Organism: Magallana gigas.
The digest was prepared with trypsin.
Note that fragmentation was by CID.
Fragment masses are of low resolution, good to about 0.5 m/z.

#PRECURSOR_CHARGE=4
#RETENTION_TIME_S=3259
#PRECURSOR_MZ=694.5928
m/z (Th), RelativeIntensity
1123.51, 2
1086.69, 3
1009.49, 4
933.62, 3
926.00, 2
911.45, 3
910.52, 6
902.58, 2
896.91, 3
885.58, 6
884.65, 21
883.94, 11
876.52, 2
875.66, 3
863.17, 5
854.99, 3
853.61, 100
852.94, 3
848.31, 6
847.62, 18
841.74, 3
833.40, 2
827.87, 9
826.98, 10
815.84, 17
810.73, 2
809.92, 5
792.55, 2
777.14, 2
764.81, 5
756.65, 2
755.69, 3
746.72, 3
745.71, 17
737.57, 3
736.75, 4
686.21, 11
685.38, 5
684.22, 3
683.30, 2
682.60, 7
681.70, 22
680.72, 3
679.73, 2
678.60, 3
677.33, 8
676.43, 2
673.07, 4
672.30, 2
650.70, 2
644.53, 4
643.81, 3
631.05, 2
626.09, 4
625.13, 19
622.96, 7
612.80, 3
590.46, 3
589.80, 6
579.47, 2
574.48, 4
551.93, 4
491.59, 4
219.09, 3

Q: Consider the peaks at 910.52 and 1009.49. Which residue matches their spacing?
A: They sit 98.97 apart, and that matches valine (V) (residue mass 99.07).

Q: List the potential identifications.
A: AFLDKDGYVNYQLTDQSGQKIEDK
ID confidence: very strong, 99%

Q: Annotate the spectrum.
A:
y(12)++	681.70
y(11)++	625.13
y(13)++	745.71
y(21)+++	815.84
y(15)++	883.94
y(14)++	826.98
y(17)+++	677.33
b(8)	910.52
b(9)	1009.49
y(16)++	933.62
b(8) 13C	911.45
b(2)	219.09
b(10)	1123.51